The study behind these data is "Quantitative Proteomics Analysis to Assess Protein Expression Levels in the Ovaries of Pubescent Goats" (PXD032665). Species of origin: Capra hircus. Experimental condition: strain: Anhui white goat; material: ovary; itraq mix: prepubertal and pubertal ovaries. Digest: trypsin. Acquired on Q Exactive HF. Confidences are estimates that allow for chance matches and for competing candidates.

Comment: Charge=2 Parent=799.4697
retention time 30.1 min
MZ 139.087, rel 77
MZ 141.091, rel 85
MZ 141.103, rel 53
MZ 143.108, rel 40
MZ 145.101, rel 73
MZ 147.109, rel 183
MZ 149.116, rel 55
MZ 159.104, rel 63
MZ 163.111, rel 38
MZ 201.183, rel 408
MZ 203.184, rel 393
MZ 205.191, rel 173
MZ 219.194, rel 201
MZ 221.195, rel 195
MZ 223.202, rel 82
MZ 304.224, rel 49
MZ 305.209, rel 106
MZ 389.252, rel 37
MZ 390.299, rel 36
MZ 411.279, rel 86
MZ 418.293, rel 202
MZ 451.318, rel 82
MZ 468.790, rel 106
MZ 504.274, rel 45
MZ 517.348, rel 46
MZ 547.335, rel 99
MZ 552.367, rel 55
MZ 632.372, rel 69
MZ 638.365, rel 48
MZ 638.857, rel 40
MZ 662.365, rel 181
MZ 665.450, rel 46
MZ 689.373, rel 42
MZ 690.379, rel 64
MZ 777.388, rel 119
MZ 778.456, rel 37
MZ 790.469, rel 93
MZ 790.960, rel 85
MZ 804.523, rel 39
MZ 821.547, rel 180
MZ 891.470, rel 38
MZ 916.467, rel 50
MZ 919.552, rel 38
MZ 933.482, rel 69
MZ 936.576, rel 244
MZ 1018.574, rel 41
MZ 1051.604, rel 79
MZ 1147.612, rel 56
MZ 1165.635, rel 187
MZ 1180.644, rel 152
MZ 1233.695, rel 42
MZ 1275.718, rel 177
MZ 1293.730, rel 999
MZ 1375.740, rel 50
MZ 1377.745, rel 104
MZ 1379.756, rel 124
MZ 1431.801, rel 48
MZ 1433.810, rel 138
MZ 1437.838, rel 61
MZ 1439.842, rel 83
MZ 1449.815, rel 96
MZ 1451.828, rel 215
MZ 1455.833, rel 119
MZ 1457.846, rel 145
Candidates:
1. [iTRAQ8plex]-LEDDRLTK[iTRAQ8plex]: 99%
PTMs: an iTRAQ 8-plex tag on the N-terminus and an iTRAQ 8-plex tag on K8
Elemental formula: C55[13C]14H120N18[15N]2O22
Theoretical neutral mass: 1596.9296 Da
Error: -3.0 ppm
Share of listed intensity explained: 28%
Bonds covered: 7 of 7
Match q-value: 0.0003
Residues the ladder does not order: none
Labelled peaks: 390.299 (a1) | 411.279 (y4++) | 418.293 (b1) | 451.318 (y1) | 468.790 (y5++) | 547.335 (b2) | 552.367 (y2) | 662.365 (b3) | 665.450 (y3) | 777.388 (b4) | 790.469 (precursor-H2O++) | 790.960 (precursor-NH3++) | 804.523 (y4-NH3) | 821.547 (y4) | 916.467 (b5-NH3) | 919.552 (y5-NH3) | 933.482 (b5) | 936.576 (y5) | 1051.604 (y6) | 1147.612 (b7) | 1180.644 (y7)